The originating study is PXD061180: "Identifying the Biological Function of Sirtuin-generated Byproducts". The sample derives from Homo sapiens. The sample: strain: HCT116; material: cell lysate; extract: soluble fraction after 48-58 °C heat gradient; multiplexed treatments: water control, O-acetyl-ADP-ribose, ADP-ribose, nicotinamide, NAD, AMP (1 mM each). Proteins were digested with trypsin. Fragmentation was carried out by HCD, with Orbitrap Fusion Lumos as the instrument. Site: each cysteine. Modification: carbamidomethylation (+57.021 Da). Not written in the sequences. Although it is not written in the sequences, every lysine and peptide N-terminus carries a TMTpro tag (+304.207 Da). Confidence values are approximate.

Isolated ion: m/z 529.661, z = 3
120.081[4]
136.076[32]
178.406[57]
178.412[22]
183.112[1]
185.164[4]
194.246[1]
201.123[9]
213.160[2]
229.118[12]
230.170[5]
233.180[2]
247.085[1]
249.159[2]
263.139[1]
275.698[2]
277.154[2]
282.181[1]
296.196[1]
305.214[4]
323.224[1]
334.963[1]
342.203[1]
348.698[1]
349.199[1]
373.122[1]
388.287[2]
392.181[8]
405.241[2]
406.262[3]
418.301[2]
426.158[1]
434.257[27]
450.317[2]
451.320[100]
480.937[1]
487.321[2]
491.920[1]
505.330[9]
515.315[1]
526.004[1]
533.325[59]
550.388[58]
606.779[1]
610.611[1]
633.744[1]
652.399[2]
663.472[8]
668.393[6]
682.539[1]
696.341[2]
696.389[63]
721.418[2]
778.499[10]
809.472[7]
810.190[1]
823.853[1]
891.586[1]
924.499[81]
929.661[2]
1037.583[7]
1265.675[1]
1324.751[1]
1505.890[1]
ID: EVYLDLVK
Conf.: 0.99
Calculated mass: 1585.9576 Da; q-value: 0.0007
Ions assigned:
120.081[4] [n/a]
136.076[32] [imm Y]
178.406[57] [n/a]
178.412[22] [n/a]
183.112[1] [n/a]
185.164[4] [LV-CO internal]
194.246[1] [n/a]
201.123[9] [LD-CO internal]
213.160[2] [LV internal]
229.118[12] [LD internal]
230.170[5] [n/a]
233.180[2] [n/a]
247.085[1] [n/a]
249.159[2] [YL-CO internal]
263.139[1] [VY internal]
275.698[2] [y2^2]
277.154[2] [YL internal]
282.181[1] [n/a]
296.196[1] [n/a]
305.214[4] [cleaved tag]
323.224[1] [n/a]
334.963[1] [n/a]
342.203[1] [LDL internal]
348.698[1] [n/a]
349.199[1] [n/a]
373.122[1] [n/a]
388.287[2] [n/a]
392.181[8] [YLD internal]
405.241[2] [n/a]
406.262[3] [a1]
418.301[2] [n/a]
426.158[1] [n/a]
434.257[27] [b1]
450.317[2] [n/a]
451.320[100] [y1]
480.937[1] [n/a]
487.321[2] [n/a]
491.920[1] [n/a]
505.330[9] [a2]
515.315[1] [b2-H2O]
526.004[1] [n/a]
533.325[59] [b2]
550.388[58] [y2]
606.779[1] [n/a]
610.611[1] [n/a]
633.744[1] [n/a]
652.399[2] [n/a]
663.472[8] [y3]
668.393[6] [a3]
682.539[1] [n/a]
696.341[2] [n/a]
696.389[63] [b3]
721.418[2] [n/a]
778.499[10] [y4]
809.472[7] [b4]
810.190[1] [n/a]
823.853[1] [n/a]
891.586[1] [y5]
924.499[81] [b5]
929.661[2] [n/a]
1037.583[7] [b6]
1265.675[1] [n/a]
1324.751[1] [n/a]
1505.890[1] [n/a]